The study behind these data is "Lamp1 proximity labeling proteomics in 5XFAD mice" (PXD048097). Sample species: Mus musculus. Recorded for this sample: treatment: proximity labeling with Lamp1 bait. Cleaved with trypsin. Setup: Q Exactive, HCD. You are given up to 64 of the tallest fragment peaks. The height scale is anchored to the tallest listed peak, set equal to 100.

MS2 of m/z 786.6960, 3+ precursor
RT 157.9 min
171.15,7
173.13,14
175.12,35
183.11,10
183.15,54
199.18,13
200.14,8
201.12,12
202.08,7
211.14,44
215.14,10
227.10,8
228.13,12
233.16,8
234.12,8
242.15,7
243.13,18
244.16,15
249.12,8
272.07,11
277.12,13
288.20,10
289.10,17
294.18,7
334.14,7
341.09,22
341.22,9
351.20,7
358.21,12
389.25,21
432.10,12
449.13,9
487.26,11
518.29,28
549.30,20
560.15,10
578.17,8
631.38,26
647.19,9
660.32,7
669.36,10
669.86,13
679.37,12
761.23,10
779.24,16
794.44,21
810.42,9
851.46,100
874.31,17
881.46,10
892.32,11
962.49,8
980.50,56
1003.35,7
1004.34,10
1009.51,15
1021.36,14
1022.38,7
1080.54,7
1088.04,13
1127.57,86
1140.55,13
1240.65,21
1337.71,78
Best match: unknown
Precursor neutral mass: 2357.066 Da